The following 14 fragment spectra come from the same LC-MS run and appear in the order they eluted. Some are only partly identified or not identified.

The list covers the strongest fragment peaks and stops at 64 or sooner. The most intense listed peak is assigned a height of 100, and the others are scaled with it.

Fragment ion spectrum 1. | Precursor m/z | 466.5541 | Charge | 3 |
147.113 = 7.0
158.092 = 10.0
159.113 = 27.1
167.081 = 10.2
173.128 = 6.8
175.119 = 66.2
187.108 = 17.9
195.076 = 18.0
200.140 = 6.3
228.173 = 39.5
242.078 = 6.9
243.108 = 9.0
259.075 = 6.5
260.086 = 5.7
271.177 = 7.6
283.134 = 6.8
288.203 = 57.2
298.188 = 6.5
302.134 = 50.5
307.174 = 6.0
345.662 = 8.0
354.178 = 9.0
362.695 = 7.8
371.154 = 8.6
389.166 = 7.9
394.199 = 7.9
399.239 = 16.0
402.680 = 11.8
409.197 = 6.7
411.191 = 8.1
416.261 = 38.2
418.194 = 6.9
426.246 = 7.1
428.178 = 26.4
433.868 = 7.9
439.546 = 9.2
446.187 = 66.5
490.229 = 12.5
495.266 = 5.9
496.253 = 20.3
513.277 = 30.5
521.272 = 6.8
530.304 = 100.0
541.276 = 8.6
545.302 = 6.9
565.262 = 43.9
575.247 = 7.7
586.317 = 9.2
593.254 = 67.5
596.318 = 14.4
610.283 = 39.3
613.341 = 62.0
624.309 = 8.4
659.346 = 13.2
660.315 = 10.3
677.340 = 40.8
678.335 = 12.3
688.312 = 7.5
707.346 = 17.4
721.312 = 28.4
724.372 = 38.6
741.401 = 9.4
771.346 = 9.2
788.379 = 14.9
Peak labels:
  158.092 y1-17
  159.113 a1
  175.119 y1
  242.078 internal DSG-18
  243.108 internal NQ
  260.086 internal DSG
  271.177 y2-17
  288.203 y2
  302.134 b2
  371.154 b3-18
  389.166 b3
  399.239 y3-17
  416.261 y3
  418.194 a4
  428.178 b4-18
  446.187 b4
  513.277 y4-17
  530.304 y4
  565.262 a5
  575.247 b5-18
  593.254 b5
  613.341 y5-64
  660.315 y5-17
  677.340 y5
  721.312 b6
  741.401 y6-64
Likeliest peptide: K(cm)DSGFQM(ox)NQLR (0.70); alternatively other (0.30)
Neutral mass: 1396.640 Da

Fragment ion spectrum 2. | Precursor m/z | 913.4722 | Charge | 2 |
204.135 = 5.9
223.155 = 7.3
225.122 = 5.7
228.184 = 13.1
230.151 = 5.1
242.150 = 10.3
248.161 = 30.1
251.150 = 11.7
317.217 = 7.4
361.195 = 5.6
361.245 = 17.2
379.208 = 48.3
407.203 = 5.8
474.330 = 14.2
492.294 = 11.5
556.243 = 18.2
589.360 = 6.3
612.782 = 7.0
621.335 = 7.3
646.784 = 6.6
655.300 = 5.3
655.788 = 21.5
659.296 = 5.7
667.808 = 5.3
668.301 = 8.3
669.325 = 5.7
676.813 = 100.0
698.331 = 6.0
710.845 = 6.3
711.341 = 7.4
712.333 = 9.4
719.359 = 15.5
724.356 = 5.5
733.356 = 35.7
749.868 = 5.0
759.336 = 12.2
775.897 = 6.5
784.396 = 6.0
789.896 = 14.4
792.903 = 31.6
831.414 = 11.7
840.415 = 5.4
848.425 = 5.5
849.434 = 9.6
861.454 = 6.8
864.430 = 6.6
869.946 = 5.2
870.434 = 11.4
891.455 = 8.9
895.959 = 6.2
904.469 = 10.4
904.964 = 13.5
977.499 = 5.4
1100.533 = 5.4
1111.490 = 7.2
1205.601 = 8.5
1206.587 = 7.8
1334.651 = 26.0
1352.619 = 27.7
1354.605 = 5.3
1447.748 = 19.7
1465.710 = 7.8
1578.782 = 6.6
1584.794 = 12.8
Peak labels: none made
Likeliest peptide: no peptide assigned
Neutral mass: 1824.930 Da

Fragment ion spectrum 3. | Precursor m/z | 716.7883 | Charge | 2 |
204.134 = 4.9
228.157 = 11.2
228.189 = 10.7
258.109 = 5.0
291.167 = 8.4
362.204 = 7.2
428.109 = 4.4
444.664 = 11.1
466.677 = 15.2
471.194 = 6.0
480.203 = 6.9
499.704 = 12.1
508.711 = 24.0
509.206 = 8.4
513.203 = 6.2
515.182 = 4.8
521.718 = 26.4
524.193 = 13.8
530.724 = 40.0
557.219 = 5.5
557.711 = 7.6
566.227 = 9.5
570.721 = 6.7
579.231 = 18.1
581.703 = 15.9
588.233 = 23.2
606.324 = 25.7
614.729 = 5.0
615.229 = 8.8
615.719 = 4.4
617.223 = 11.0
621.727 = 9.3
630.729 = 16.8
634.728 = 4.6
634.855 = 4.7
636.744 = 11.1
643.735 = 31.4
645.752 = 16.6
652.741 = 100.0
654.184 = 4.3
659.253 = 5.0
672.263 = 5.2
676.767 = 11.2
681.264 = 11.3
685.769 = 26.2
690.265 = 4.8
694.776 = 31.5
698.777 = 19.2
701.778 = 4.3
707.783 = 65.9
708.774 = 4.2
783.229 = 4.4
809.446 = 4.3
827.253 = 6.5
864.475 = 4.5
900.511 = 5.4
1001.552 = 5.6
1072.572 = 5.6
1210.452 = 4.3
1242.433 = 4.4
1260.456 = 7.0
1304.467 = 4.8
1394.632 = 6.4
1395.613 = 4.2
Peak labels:
  204.134 y2
  258.109 b3
  291.167 y3
  362.204 y4
  471.194 y8-18^2+
  480.203 y8^2+
  521.718 y9-18^2+
  530.724 y9^2+
  579.231 y10-18^2+
  588.233 y10^2+
  606.324 y6
  636.744 y11-18^2+
  645.752 y11^2+
  672.263 y12-18^2+
  681.264 y12^2+
  707.783 parent-18^2+
  827.253 b7
Likeliest peptide: AADDTWEPFASGK with a calcium ion in place of two protons (+37.947 Da); the site is not settled (0.90)
Neutral mass: 1431.562 Da

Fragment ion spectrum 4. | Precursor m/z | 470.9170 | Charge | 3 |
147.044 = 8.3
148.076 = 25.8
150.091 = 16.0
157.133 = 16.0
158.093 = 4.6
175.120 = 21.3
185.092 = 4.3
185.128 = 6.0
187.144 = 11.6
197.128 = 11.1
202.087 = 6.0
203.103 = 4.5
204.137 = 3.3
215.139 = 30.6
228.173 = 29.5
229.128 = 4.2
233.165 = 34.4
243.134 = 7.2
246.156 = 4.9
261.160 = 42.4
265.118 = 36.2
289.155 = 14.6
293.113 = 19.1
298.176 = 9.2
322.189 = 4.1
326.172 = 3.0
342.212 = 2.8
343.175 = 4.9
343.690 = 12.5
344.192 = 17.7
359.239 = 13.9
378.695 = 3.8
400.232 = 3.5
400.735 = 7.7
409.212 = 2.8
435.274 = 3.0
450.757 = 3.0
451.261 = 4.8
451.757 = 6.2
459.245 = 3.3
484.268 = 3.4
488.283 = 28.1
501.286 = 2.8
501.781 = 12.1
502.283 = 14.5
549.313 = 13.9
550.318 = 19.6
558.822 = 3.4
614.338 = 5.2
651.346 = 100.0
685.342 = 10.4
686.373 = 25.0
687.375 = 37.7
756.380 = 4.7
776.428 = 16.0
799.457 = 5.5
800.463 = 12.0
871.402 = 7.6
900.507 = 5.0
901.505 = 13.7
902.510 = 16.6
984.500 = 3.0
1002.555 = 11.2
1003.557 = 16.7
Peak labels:
  157.133 a2
  158.093 y1-17
  175.120 y1
  185.128 b2
  322.189 y2
  343.175 y5^2+
  378.695 y6^2+
  459.245 y3
  685.342 y5
  756.380 y6
  871.402 y7
  984.500 y8
Likeliest peptide: ALELLDAPEHFR (0.90)
Modifications: none
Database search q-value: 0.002
Neutral mass: 1409.729 Da
Peptide ends: one end was not made by the enzyme

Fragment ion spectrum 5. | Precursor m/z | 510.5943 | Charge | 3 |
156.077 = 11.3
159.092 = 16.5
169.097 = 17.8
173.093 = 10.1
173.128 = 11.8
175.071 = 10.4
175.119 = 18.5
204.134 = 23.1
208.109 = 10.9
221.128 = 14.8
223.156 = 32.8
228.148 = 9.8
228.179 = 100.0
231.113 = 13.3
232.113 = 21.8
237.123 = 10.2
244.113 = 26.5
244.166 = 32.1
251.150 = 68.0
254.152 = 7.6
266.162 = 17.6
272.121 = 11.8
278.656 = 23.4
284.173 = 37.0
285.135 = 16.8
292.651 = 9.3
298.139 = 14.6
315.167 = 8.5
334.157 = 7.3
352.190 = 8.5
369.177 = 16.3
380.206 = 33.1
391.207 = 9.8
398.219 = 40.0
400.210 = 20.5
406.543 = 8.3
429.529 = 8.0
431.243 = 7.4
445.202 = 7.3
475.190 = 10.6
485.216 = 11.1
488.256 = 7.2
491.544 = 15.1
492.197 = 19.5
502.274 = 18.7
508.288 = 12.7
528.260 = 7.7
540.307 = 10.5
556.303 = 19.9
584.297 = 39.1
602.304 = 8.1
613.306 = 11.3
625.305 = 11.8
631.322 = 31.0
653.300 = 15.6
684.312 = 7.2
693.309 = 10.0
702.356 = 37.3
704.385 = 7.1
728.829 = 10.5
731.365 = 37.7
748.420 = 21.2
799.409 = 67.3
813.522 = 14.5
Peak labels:
  159.092 W immonium
  169.097 internal PA
  223.156 a2
  251.150 b2
  266.162 y2-18
  284.173 y2
  285.135 internal FH
  292.651 b4^2+
  298.139 internal PAE
  334.157 internal FW
  369.177 internal PAEA
  380.206 b3-18
  391.207 y7-18^2+
  398.219 b3
  400.210 y7^2+
  431.243 y3
  485.216 internal EAFH
  502.274 y4
  556.303 a4
  584.297 b4
  613.306 y5-18
  631.322 y5
  653.300 internal PAEAFH
  702.356 y6
  731.365 b5
  799.409 y7
Likeliest peptide: HLFWFPAEAFHK (0.99)
Modifications: none
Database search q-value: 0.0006
Neutral mass: 1528.761 Da

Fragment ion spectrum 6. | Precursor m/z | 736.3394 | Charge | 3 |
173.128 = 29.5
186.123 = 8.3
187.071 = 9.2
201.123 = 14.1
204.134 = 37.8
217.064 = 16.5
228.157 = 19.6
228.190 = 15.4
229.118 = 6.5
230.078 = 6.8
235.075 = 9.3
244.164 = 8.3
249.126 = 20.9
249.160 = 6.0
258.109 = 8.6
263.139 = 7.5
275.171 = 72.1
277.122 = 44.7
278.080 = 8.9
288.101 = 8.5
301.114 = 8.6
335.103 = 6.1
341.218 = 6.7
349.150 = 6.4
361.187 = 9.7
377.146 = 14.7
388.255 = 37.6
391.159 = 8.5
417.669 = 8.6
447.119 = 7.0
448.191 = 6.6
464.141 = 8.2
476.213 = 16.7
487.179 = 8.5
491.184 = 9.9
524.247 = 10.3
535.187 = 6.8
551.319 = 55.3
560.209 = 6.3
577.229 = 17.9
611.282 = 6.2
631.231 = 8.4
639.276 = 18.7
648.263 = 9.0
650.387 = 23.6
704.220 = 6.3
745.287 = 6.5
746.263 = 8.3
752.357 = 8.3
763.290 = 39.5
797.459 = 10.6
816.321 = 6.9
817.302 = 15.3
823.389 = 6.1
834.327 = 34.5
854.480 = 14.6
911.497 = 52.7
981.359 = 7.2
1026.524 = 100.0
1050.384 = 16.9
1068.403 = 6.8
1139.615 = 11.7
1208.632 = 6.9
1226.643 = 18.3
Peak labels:
  173.128 internal SL-28
  186.123 y2-18
  187.071 internal GE
  201.123 internal SL
  204.134 y2
  217.064 internal M(ox)S-18
  229.118 internal LD
  230.078 internal DGG
  235.075 internal M(ox)S
  249.126 a2
  258.109 internal GEA
  263.139 internal VY
  275.171 y3
  277.122 b2
  278.080 internal M(diox)N
  301.114 internal NGE
  335.103 internal M(diox)NG
  361.187 internal GGFV
  377.146 internal DGGF
  388.255 y4
  391.159 b3
  448.191 b4
  464.141 internal M(diox)NGE
  551.319 y5
  560.209 b5-17
  577.229 b5
  631.231 b6-17
  648.263 b6
  650.387 y6
  745.287 b7-18
  746.263 b7-17
  763.290 b7
  797.459 y7
  816.321 b8-18
  817.302 b8-17
  834.327 b8
  854.480 y8
  911.497 y9
  981.359 b9
  1026.524 y10
  1050.384 b10-18
  1068.403 b10
  1139.615 y11
  1208.632 y12-18
  1226.643 y12
Likeliest peptide: IM(diox)NGEADAM(ox)SLDGGFVYIAGK (0.90)
Modifications: dioxidation on M2 and oxidation on M9
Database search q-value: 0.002
Neutral mass: 2205.996 Da

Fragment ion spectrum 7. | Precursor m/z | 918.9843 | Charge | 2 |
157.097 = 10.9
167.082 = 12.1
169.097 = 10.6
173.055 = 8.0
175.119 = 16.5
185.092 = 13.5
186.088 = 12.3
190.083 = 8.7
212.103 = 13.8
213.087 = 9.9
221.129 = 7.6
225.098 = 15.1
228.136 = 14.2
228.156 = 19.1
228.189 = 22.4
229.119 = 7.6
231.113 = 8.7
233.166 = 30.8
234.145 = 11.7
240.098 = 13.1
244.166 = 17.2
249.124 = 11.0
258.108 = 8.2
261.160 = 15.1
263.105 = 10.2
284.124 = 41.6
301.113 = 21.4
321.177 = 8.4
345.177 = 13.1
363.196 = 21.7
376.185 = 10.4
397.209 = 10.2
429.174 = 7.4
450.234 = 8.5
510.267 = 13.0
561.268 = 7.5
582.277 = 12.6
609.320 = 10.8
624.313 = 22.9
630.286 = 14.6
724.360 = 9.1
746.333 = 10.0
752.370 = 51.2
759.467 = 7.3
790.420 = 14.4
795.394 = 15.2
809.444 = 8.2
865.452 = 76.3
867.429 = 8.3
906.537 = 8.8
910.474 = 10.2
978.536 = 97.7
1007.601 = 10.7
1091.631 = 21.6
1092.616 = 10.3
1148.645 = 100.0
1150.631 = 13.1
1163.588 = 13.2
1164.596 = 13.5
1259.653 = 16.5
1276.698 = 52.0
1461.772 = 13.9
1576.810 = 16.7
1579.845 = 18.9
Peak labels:
  173.055 internal N(deam)G
  175.119 y1
  186.088 internal GQ
  233.166 a2
  261.160 b2
  263.105 internal FN(deam)
  301.113 internal N(deam)GQ
  363.196 y3
  376.185 b3
  429.174 internal N(deam)GQQ
  510.267 y4
  561.268 b5
  624.313 y5
  746.333 b7
  752.370 y6
  865.452 y7
  910.474 parent-17^2+
  978.536 y8
  1091.631 y9
  1148.645 y10
  1259.653 y11-17
  1276.698 y11
  1461.772 y13
  1576.810 y14
Likeliest peptide: LFN(deam)GQQGIIIQNFSTR (0.99)
Modifications: deamidation on N3
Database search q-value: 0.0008
Neutral mass: 1835.954 Da

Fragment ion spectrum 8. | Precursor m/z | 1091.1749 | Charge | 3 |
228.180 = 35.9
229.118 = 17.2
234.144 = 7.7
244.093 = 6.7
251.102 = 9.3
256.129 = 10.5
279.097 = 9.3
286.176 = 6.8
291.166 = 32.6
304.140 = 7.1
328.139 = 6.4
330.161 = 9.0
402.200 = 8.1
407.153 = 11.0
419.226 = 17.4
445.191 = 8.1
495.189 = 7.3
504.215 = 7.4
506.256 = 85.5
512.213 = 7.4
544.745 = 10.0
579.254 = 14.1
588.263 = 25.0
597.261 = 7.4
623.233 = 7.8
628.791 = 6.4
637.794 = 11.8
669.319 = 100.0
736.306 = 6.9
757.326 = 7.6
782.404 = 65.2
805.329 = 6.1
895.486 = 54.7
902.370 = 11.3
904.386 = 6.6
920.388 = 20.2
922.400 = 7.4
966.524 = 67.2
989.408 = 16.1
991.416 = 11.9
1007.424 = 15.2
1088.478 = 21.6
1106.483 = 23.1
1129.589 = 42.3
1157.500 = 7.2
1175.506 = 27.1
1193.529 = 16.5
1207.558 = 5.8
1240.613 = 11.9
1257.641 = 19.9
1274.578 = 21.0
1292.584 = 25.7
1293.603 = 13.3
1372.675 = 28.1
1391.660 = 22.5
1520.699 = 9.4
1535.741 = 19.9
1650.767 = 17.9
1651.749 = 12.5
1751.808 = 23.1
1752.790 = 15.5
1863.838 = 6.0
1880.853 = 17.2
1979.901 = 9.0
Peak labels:
  229.118 internal VE
  234.144 y2
  244.093 internal DQ
  251.102 internal YS
  279.097 internal DY
  286.176 internal VSV
  291.166 y3
  304.140 b3-18
  328.139 internal HW(kyn)
  402.200 y4-17
  407.153 internal YDQ
  419.226 y4
  445.191 internal VETD
  504.215 b9^2+
  506.256 y5
  544.745 b10-18^2+
  588.263 b11-18^2+
  597.261 b11^2+
  637.794 b12-18^2+
  669.319 y6
  757.326 b7
  782.404 y7
  895.486 y8
  902.370 b8-18
  920.388 b8
  966.524 y9
  989.408 b9-18
  1007.424 b9
  1088.478 b10-18
  1106.483 b10
  1129.589 y10
  1175.506 b11-18
  1193.529 b11
  1240.613 y11-17
  1257.641 y11
  1274.578 b12-18
  1292.584 b12
  1372.675 y12
  1391.660 b13
  1520.699 b14
  1535.741 y13
  1650.767 y14
  1751.808 y15
  1863.838 y16-17
  1880.853 y16
  1979.901 y17
Likeliest peptide: SPHW(kyn)GSTYSVSVVETDYDQYALLYSQGSK (0.85); alternatively other (0.15)
Modifications: oxidation to kynurenine on W4
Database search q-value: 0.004
Neutral mass: 3270.503 Da

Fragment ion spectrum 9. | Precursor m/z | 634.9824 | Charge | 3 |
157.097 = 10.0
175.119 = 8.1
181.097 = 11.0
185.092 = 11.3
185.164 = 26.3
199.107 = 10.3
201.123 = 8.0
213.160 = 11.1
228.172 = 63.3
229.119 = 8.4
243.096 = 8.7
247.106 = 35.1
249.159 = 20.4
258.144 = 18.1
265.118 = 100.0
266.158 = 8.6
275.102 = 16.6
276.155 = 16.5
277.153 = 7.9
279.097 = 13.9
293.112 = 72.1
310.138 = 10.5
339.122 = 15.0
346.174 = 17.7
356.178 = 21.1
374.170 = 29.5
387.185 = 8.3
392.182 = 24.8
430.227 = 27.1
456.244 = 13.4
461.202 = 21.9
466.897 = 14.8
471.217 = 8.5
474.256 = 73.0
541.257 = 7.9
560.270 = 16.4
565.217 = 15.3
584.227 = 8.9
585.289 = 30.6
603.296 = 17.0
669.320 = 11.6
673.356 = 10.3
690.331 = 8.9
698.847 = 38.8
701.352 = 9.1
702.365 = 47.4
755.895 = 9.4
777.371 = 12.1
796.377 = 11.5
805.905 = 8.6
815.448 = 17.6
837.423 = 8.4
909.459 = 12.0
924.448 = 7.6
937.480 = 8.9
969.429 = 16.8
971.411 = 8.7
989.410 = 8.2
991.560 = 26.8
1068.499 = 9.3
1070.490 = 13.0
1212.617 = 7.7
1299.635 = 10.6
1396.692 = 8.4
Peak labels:
  157.097 internal PS-28
  181.097 internal PT-18
  185.092 internal PS
  185.164 internal VL-28
  199.107 internal PT
  213.160 internal VL
  229.119 y4-17^2+
  258.144 y2-18
  265.118 a2
  275.102 b2-18
  276.155 y2
  293.112 b2
  374.170 b3-18
  392.182 b3
  456.244 y4-18
  474.256 y4
  584.227 internal PSFE(al)V
  585.289 y5-18
  603.296 y5
  702.365 y6
  805.905 y14^2+
  815.448 y7
  971.411 b8-18
  989.410 b8
Likeliest peptide: EYVLPSFEVIVEPTEK and an aluminium ion in place of three protons (+23.958 Da), position not fixed by the fragments (0.90)
Neutral mass: 1901.925 Da

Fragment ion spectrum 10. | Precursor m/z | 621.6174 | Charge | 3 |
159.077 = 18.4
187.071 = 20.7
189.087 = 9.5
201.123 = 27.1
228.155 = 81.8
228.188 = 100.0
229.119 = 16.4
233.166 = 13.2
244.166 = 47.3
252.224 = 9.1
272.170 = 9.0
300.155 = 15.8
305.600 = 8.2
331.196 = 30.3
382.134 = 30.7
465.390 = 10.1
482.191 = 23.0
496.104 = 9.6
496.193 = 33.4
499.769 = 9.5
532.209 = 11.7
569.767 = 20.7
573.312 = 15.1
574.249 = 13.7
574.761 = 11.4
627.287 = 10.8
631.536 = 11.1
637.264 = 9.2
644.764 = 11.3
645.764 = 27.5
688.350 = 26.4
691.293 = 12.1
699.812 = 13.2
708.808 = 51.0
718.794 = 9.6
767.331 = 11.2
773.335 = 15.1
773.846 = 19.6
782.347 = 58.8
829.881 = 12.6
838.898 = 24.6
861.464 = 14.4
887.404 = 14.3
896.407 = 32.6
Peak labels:
  159.077 a2
  187.071 b2
  201.123 internal DL-28
  229.119 internal DL
  244.166 y2
  300.155 b3
  331.196 y3
  569.767 y10^2+
  627.287 y11^2+
  688.350 y6
  699.812 y12-18^2+
  708.808 y12^2+
  773.335 y13-18^2+
  773.846 y13-17^2+
  782.347 y13^2+
  829.881 y14-18^2+
  838.898 y14^2+
  887.404 y15-18^2+
  896.407 y15^2+
Likeliest peptide: ADLFYDVEALDLESPK, carrying a calcium ion in place of two protons (+37.947 Da) at an undetermined site (0.90)
Neutral mass: 1861.830 Da

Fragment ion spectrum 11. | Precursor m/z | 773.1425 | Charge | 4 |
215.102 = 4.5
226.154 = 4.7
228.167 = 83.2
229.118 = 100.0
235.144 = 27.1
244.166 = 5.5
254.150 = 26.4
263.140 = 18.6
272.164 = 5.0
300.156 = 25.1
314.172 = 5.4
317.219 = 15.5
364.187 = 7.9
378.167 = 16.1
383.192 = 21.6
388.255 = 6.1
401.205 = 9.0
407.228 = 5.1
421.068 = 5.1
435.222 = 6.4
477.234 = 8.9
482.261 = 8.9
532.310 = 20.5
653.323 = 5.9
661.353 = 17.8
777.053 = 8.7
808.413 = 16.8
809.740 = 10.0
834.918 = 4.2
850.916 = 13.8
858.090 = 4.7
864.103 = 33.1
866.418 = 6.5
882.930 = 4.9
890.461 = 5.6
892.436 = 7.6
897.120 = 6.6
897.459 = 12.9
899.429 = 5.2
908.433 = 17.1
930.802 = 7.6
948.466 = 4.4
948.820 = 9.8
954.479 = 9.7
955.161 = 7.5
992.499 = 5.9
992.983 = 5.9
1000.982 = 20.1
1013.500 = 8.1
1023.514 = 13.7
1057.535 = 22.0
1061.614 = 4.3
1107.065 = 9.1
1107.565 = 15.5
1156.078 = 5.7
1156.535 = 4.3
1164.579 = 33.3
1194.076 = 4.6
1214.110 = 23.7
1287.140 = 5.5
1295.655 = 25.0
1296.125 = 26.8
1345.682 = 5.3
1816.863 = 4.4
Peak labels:
  215.102 internal VD
  229.118 b2
  235.144 internal VY-28
  263.140 internal VY
  272.164 a3
  300.156 b3
  314.172 internal VDV
  317.219 y3
  364.187 internal TVY
  378.167 internal YVD
  383.192 b4-18
  388.255 y4
  401.205 b4
  435.222 internal ATVY
  477.234 internal VYVD
  482.261 b5-18
  532.310 y6
  661.353 y7
  808.413 y8
  809.740 y22^3+
  850.916 y16^2+
  864.103 y23^3+
  897.120 y24^3+
  897.459 y24^3+ 13C
  899.429 y17-18^2+
  908.433 y17^2+
  930.802 y25^3+
  954.479 y26^3+
  1000.982 y18^2+
  1023.514 y10
  1057.535 y19^2+
  1107.065 y20^2+
  1107.565 y20^2+ 13C
  1156.078 y21-17^2+
  1164.579 y21^2+
  1214.110 y22^2+
  1287.140 y23-17^2+
  1295.655 y23^2+
Likeliest peptide: DLATVYVDVLK(cam)DSGRDYVSQFEGSALGK (0.75); alternatively other (0.25)
Neutral mass: 3088.541 Da

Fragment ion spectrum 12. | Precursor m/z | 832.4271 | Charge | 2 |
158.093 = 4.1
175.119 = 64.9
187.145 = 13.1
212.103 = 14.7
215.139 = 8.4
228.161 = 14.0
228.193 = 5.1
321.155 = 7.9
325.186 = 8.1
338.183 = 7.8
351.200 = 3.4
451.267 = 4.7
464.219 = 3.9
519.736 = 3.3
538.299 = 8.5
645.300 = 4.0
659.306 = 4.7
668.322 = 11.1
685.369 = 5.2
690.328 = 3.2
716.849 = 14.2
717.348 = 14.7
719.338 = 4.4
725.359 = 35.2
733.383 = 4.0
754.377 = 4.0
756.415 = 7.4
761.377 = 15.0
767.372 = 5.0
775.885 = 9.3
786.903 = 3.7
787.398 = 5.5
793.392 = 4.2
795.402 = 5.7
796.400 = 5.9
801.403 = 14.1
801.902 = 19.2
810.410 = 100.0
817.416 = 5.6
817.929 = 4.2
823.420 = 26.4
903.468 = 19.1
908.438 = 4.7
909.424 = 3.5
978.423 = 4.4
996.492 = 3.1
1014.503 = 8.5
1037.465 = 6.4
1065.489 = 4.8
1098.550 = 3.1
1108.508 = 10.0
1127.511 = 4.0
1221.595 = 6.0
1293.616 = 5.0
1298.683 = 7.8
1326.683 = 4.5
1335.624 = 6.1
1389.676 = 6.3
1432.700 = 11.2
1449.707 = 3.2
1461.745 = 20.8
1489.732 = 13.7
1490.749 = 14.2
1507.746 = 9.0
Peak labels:
  158.093 y1-17
  175.119 y1
  187.145 a2
  212.103 internal PN
  215.139 b2
  321.155 y2-17
  325.186 internal PNL
  338.183 y2
  451.267 y3
  538.299 y4
  668.322 y11-17^2+
  685.369 y5
  716.849 y12-17^2+
  717.348 y12-17^2+ 13C
  725.359 y12^2+
  733.383 a7
  756.415 y6
  761.377 b7
  767.372 y13-17^2+
  775.885 y13^2+
  823.420 parent-18^2+
  903.468 y7
  908.438 b8
  1037.465 y8-17
  1108.508 y9-17
  1221.595 y10-17
  1298.683 a12
  1326.683 b12
  1335.624 y11-17
  1432.700 y12-17
  1449.707 y12
  1461.745 a13
  1489.732 b13
Likeliest peptide: ITPNLAEFAFSLYR + a sodium ion in place of a proton (+21.982 Da) (site open) (0.90)
Neutral mass: 1662.840 Da

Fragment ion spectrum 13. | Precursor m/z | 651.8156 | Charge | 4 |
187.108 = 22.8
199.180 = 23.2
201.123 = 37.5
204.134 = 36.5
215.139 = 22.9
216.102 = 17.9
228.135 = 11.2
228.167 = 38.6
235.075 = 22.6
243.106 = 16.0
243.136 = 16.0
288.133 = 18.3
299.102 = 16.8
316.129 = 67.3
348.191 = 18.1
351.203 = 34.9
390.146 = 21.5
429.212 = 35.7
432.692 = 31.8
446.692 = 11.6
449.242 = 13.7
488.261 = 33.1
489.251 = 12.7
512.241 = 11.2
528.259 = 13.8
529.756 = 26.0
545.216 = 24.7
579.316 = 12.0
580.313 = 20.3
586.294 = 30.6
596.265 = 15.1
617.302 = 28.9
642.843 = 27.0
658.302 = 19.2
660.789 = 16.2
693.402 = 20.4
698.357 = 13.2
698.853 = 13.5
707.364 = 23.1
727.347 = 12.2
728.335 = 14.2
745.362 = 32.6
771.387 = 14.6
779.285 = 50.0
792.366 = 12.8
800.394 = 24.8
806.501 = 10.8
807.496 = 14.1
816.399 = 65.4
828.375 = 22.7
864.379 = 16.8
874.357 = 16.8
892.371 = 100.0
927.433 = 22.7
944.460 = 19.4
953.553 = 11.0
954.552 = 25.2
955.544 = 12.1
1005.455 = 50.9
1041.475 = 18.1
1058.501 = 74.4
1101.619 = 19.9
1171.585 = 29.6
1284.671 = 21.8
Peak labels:
  187.108 y2-17
  204.134 y2
  215.139 internal EL-28
  228.135 internal LN
  235.075 b2
  243.106 internal NQ
  243.136 internal EL
  288.133 internal WE-28
  316.129 internal WE
  351.203 y3
  390.146 b7^2+
  429.212 internal IWE
  446.692 b8^2+
  488.261 y4
  529.756 y9^2+
  586.294 y10^2+
  596.265 b10^2+
  617.302 y5
  642.843 y11^2+
  660.789 b11^2+
  698.357 y12-18^2+
  698.853 y12-17^2+
  707.364 y12^2+
  727.347 y6-18
  728.335 y6-17
  745.362 y6
  779.285 b7
  800.394 y13^2+
  816.399 y7
  828.375 b8-64
  864.379 a8
  874.357 b8-18
  892.371 b8
  927.433 y8-17
  944.460 y8
  1005.455 b9
  1041.475 y9-17
  1058.501 y9
  1171.585 y10
  1284.671 y11
Likeliest peptide: SM(ox)GGK(cm)EDLIWELLNQAQEHFGK (0.70); alternatively other (0.30)
Neutral mass: 2603.233 Da

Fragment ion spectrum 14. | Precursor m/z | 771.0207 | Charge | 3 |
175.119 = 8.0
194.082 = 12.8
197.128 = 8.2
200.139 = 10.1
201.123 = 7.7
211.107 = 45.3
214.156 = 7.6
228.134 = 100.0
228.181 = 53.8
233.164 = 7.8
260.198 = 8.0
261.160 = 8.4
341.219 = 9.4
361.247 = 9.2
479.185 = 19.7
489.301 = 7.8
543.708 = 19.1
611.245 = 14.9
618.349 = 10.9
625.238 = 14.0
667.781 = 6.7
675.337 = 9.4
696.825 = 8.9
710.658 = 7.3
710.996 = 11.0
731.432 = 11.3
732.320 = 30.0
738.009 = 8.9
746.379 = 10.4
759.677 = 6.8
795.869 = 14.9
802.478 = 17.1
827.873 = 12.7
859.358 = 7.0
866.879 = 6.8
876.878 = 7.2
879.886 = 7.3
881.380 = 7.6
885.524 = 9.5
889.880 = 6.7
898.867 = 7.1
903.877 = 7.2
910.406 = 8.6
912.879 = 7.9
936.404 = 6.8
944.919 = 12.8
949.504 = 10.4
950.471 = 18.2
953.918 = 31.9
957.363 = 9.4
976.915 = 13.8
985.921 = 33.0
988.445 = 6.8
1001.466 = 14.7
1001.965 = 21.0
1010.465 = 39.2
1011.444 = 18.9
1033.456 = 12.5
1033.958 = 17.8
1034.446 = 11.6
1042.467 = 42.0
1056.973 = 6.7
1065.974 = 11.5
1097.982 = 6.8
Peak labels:
  200.139 a2
  201.123 internal LS
  211.107 b2-17
  228.134 b2
  260.198 y2
  341.219 b3
  361.247 y3
  489.301 y4
  618.349 y5
  731.432 y6
  795.869 y13-64^2+
  802.478 y7
  827.873 y13^2+
  876.878 y14-17^2+
  949.504 y8
  957.363 b8
  976.915 y16-18^2+
  985.921 y16^2+
  1010.465 y17-64^2+
  1033.456 y17-18^2+
  1033.958 y17-17^2+
  1042.467 y17^2+
  1097.982 y18-17^2+
Likeliest peptide: VQLSNDFDEYIM(ox)AIEQTIK plus a calcium ion in place of two protons (+37.947 Da), site not determined (0.90)
Neutral mass: 2310.040 Da

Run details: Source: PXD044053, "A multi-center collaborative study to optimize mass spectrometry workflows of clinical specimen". The sample is from Homo sapiens. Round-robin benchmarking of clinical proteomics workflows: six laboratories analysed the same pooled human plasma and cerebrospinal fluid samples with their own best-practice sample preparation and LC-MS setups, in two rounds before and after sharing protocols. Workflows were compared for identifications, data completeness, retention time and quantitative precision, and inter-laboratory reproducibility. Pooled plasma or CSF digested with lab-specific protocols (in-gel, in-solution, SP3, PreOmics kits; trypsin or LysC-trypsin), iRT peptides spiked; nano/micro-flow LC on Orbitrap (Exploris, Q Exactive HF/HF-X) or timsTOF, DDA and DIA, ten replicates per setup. Proteins were cut into peptides with trypsin. Ions fragmented via HCD.